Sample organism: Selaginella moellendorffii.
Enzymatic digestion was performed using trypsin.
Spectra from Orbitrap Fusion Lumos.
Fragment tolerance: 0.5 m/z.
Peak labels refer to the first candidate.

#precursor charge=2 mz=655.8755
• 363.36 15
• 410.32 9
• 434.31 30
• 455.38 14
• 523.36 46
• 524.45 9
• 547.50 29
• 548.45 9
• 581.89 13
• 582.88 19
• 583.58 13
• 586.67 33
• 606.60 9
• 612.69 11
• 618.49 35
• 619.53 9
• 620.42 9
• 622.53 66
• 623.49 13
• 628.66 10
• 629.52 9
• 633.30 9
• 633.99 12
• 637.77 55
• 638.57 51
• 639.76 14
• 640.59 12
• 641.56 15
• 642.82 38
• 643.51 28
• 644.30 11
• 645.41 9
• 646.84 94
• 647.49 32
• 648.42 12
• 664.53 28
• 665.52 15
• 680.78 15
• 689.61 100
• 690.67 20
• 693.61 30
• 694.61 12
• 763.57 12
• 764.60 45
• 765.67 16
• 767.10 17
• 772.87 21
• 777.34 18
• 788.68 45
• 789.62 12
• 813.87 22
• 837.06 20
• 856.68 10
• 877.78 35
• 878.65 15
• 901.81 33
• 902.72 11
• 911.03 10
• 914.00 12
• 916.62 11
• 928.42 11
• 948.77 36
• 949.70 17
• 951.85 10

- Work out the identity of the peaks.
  {"363.36": "y3", "410.32": "b4", "434.31": "y4", "523.36": "b5", "524.45": "b5 M+1", "547.50": "y5", "548.45": "y5 M+1", "618.49": "y6", "619.53": "y6 M+1", "622.53": "b6", "623.49": "b6 M+1", "646.84": "precursor-H2O++", "689.61": "y7", "690.67": "y7 M+1", "693.61": "b7", "694.61": "b7 M+1", "764.60": "b8", "765.67": "b8 M+1", "788.68": "y8", "789.62": "y8 M+1", "877.78": "b9", "878.65": "b9 M+1", "901.81": "y9", "902.72": "y9 M+1", "948.77": "b10", "949.70": "b10 M+1"}

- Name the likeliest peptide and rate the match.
  1. [-17.0265]-QIGQLVAALATSR [firm, 99%]